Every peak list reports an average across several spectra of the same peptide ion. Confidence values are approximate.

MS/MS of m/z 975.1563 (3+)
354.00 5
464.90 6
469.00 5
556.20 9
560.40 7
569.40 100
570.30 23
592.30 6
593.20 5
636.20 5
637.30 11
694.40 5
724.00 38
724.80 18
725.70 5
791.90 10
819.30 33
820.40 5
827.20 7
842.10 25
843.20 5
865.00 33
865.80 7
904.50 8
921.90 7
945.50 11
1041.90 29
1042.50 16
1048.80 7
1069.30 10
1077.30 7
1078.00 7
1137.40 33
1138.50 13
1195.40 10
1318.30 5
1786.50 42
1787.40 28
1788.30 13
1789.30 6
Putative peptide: Q[-17.0265]ELDSSQAPQQPGKPPDPGRPTQPGLSK
Probability: 90%
Runners-up: nothing close
Molecular formula: C125H199N37O44 | Monoisotopic mass: 2922.4472 Da | Backbone bonds with an ion: 9 of 27 | Protein match: Protein piccolo (Pclo, Q9JKS6) | Residues: 81-108 | Taxon: Rattus norvegicus | Order not fixed by the main ion series: Q1-L3, S6-Q7, P9-Q11, P12-K14, P15-D17, P18-R20, P21-K28
Matched peaks:
354.00 5 b3
464.90 6 unassigned
469.00 5 b4
556.20 9 b5
560.40 7 unassigned
569.40 100 y11²⁺
570.30 23 unassigned
592.30 6 unassigned
593.20 5 unassigned
636.20 5 unassigned
637.30 11 unassigned
694.40 5 unassigned
724.00 38 y14²⁺
724.80 18 unassigned
725.70 5 unassigned
791.90 10 unassigned
819.30 33 y24³⁺
820.40 5 unassigned
827.20 7 unassigned
842.10 25 b8
843.20 5 b8+i
865.00 33 y17²⁺
865.80 7 unassigned
904.50 8 unassigned
921.90 7 unassigned
945.50 11 unassigned
1041.90 29 y20²⁺
1042.50 16 unassigned
1048.80 7 b20²⁺
1069.30 10 unassigned
1077.30 7 y21²⁺
1078.00 7 unassigned
1137.40 33 y11
1138.50 13 y11+i
1195.40 10 b11
1318.30 5 unassigned
1786.50 42 b17
1787.40 28 b17+i
1788.30 13 unassigned
1789.30 6 unassigned

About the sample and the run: The sample was prepared from Rattus norvegicus. Fragmentation was done with CID. Expect fragment mass errors of up to 0.5 m/z.